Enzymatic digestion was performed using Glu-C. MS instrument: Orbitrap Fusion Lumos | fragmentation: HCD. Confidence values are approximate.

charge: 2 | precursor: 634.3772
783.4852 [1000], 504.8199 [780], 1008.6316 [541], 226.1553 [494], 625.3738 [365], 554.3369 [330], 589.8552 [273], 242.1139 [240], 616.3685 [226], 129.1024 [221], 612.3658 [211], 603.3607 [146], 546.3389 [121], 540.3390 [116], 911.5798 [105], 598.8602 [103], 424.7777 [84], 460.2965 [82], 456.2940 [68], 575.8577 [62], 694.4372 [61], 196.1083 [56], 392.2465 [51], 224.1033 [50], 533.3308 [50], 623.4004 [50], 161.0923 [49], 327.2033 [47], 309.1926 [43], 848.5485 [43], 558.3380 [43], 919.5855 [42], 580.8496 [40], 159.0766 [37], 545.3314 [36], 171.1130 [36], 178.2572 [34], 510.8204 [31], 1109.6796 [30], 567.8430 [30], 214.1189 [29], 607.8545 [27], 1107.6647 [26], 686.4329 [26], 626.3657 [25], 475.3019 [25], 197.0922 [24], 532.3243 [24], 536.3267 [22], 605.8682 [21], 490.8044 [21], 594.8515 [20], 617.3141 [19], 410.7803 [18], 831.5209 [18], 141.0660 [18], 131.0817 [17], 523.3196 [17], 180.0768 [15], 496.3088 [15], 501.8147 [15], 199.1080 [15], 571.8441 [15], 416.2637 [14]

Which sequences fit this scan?
GTTPKPKRAAVAA
Conf.: 99%

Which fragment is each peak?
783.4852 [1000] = y_8, 504.8199 [780] = y_10++, 1008.6316 [541] = y_10, 226.1553 [494] = internal PK, 625.3738 [365] = precursor-H2O++, 554.3369 [330] = b_11++, 589.8552 [273] = b_12++, 242.1139 [240] = b_3-H2O, 616.3685 [226] = none, 129.1024 [221] = none, 612.3658 [211] = none, 603.3607 [146] = none, 546.3389 [121] = y_11-H2O++, 540.3390 [116] = none, 911.5798 [105] = y_9, 598.8602 [103] = none, 424.7777 [84] = none, 460.2965 [82] = none, 456.2940 [68] = y_9++, 575.8577 [62] = none, 694.4372 [61] = none, 196.1083 [56] = none, 392.2465 [51] = y_8++, 224.1033 [50] = none, 533.3308 [50] = none, 623.4004 [50] = internal PKRAAV, 161.0923 [49] = y_2, 327.2033 [47] = internal TPK, 309.1926 [43] = internal TPK-H2O, 848.5485 [43] = none, 558.3380 [43] = y_6, 919.5855 [42] = none, 580.8496 [40] = b_12-H2O++, 159.0766 [37] = b_2, 545.3314 [36] = b_11-H2O++, 171.1130 [36] = internal AV, 178.2572 [34] = none, 510.8204 [31] = none, 1109.6796 [30] = y_11, 567.8430 [30] = none, 214.1189 [29] = none, 607.8545 [27] = none, 1107.6647 [26] = b_11, 686.4329 [26] = y_7, 626.3657 [25] = none, 475.3019 [25] = none, 197.0922 [24] = none, 532.3243 [24] = none, 536.3267 [22] = none, 605.8682 [21] = y_12++, 490.8044 [21] = none, 594.8515 [20] = none, 617.3141 [19] = none, 410.7803 [18] = none, 831.5209 [18] = none, 141.0660 [18] = b_2-H2O, 131.0817 [17] = a_2, 523.3196 [17] = none, 180.0768 [15] = none, 496.3088 [15] = y_10-NH3++, 501.8147 [15] = none, 199.1080 [15] = internal TP, 571.8441 [15] = none, 416.2637 [14] = none

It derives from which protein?
Large ribosomal subunit protein eL37 (RPL37, P61927), residues 81 to 93.

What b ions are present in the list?
b2, b11 and b12.

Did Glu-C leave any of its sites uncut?
Zero.

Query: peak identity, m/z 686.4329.
m/z 686.4329 is due to y_7, that is, the last 7 residues (KRAAVAA), charge 1+.